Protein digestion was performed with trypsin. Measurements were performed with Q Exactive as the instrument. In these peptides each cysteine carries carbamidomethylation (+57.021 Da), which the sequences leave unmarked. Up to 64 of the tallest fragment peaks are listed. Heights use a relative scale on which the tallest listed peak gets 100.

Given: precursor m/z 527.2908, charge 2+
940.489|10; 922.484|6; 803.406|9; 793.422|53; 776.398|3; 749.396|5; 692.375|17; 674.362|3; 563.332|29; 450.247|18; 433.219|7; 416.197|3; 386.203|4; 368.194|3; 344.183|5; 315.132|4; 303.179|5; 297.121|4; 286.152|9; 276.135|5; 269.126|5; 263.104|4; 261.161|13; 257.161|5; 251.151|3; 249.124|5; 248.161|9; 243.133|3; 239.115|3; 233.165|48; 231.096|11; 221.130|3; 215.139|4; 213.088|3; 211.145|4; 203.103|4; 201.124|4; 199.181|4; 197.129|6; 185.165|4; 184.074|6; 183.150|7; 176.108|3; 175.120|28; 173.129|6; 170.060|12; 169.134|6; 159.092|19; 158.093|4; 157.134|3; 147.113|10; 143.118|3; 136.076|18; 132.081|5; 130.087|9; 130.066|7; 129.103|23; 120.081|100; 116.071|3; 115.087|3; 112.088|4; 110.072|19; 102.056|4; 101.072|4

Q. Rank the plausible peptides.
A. LFTEIFQR
Reliability: 99%

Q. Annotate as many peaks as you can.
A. {"Q immonium": 101.072, "E immonium": 102.056, "R-NH3 immonium": 112.088, "F immonium": 120.081, "y1-NH3": 158.093, "y1": 175.120, "TE-CO internal": 203.103, "TE-H2O internal": 213.088, "EI-CO internal": 215.139, "FT-CO internal": 221.130, "TE internal": 231.096, "a2": 233.165, "EI internal": 243.133, "FT internal": 249.124, "b2": 261.161, "FQ internal": 276.135, "y2-NH3": 286.152, "y2": 303.179, "TEI internal": 344.183, "y3-NH3": 433.219, "y3": 450.247, "y4": 563.332, "y5-H2O": 674.362, "y5": 692.375, "y6-NH3": 776.398, "y6": 793.422, "y7-H2O": 922.484, "y7": 940.489}

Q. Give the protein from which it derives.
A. Midasin (NCU06468, Q7RYV1), residues 2026 to 2033.